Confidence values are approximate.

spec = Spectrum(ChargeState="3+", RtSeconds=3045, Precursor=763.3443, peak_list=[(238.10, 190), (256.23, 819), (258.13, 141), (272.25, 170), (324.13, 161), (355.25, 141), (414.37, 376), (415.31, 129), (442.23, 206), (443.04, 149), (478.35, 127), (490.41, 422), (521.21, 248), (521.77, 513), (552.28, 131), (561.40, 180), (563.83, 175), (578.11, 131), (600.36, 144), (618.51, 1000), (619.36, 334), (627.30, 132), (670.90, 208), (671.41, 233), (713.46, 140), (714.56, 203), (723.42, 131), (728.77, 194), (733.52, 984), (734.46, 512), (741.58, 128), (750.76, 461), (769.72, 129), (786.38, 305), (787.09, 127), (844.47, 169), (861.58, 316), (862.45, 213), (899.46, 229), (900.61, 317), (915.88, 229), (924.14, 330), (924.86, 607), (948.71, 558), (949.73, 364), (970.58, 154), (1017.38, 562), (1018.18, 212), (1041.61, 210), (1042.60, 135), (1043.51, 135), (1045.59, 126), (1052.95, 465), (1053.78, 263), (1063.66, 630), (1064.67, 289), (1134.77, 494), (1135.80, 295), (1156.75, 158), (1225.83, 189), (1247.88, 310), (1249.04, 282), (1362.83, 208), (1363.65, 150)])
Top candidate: SPAWFEAHDLADSQDGASIDR
ID confidence: 99%
Modifications: none; Mass error: -1.3 ppm; Stretches of unproven order: S1-P2, F5-A7, G16-A17, S18-R21
Assigned peaks: 256.23 b3+, 490.41 y4+, 561.40 y5+ or a5+, 578.11 b10++, 618.51 y6+, 619.36 y6+ isotope, 670.90 b12++, 714.56 b13++, 733.52 y7+, 734.46 y7+ isotope, 741.58 y14-H2O++, 750.76 y14++, 769.72 b14-H2O++, 861.58 y8+, 862.45 y8+ isotope, 924.14 y17++, 948.71 y9+, 949.73 y9+ isotope, 1017.38 y18++, 1041.61 b9+, 1042.60 b9+ isotope, 1045.59 y10-H2O+, 1052.95 y19++, 1063.66 y10+, 1064.67 y10+ isotope, 1134.77 y11+, 1135.80 y11+ isotope, 1225.83 b11+, 1247.88 y12+, 1249.04 y12+ isotope, 1362.83 y13+, 1363.65 y13+ isotope

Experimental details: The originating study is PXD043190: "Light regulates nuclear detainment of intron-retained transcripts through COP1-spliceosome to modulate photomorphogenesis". The biological source of the sample is Arabidopsis thaliana. The sample: genotype: DCS4 overexpression (Flag tag); treatment: immunoprecipitation bait DCS4 (Flag tag). Digestion of the proteins employed trypsin. Instrument: Orbitrap Fusion (fragmentation by HCD). Low-resolution MS/MS; allow 0.5 m/z on fragment masses.